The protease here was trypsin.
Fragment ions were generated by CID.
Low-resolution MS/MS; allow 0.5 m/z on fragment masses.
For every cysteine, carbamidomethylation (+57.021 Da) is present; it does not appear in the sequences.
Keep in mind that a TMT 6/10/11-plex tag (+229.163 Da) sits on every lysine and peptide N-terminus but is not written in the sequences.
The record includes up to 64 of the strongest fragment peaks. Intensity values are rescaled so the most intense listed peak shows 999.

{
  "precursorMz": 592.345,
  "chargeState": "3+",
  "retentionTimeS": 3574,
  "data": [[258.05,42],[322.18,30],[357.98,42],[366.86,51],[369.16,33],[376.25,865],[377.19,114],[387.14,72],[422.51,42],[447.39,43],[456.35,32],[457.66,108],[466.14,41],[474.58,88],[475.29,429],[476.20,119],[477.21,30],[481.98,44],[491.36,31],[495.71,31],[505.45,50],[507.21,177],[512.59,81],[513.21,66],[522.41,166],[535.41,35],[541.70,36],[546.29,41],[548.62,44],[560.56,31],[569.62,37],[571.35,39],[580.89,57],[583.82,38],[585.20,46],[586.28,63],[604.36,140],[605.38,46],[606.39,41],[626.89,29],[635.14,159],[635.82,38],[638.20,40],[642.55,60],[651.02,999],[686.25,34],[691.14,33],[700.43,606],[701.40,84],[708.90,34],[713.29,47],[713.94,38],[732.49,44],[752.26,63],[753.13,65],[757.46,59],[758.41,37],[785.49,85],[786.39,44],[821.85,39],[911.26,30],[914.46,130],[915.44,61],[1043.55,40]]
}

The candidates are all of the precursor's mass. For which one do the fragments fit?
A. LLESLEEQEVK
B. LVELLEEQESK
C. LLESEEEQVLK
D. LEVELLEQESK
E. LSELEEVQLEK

A: LLESLEEQEVK.

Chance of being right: 0.99
Assignments: y1 376.25 | y2 475.29 | y3 604.36 | y4 732.49 | y6++ 495.71 | b2 456.35 | b5 785.49 | b6 914.46 | b6++ 457.66 | b7 1043.55 | b7++ 522.41 | b9++ 651.02 | b10++ 700.43 | y1 isotope 377.19 | y2 isotope 476.20 | y3 isotope 605.38 | b5 isotope 786.39 | b6 isotope 915.44